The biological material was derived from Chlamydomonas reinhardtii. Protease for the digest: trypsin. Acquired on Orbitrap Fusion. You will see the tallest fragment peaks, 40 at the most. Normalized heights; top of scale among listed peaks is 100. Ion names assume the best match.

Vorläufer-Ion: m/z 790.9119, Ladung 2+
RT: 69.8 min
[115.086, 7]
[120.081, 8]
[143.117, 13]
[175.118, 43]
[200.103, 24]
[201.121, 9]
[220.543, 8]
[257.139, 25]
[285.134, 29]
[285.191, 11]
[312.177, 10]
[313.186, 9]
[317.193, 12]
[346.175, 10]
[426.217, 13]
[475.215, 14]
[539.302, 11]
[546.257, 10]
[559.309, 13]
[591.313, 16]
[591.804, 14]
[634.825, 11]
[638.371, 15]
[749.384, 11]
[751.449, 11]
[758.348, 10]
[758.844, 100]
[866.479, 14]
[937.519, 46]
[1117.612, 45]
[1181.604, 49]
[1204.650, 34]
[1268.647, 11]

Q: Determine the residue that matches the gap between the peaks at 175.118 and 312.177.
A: Gap of 137.059 observed, consistent with residue mass 137.059 for histidine (H).

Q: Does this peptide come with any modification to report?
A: Yes, the peptide has oxidation on M7.

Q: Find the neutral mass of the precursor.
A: Computed: 1579.809 Da. Method: (m/z − 1.00728) × 2.

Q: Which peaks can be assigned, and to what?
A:
m/z 175.118: y1 +R
m/z 312.177: y2 +H
m/z 426.217: y3 +N
m/z 539.302: y4 +I
m/z 638.371: y5 +V
m/z 751.449: y6 +I
m/z 866.479: y7 +D
m/z 937.519: y8 +A
m/z 1181.604: y10 +PM[Oxidation]
m/z 591.313: y10^2
m/z 1268.647: y11 +S
m/z 634.825: y11^2
m/z 200.103: b3 +AAG
m/z 313.186: b4 +I
m/z 1117.612: y10-CH4SO
m/z 559.309: y10-CH4SO^2
m/z 115.086: a2
m/z 285.191: a4
m/z 201.121: IS internal

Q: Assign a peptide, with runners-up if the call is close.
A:
#1 AAGISPM[Oxidation]ADIVINHR (99%)

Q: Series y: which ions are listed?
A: y1, y2, y3, y4, y5, y6, y7, y8, y10 and y11.

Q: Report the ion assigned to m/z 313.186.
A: That's b4 at m/z 313.186, in other words the first 4 residues (AAGI), charge 1+.

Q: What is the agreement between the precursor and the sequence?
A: The expected m/z is 790.9143, making the error -3.0 ppm.

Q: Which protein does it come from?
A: Alpha-amylase (CHLRE_08g384750v5, A0A2K3DIB0), residues 171 to 185.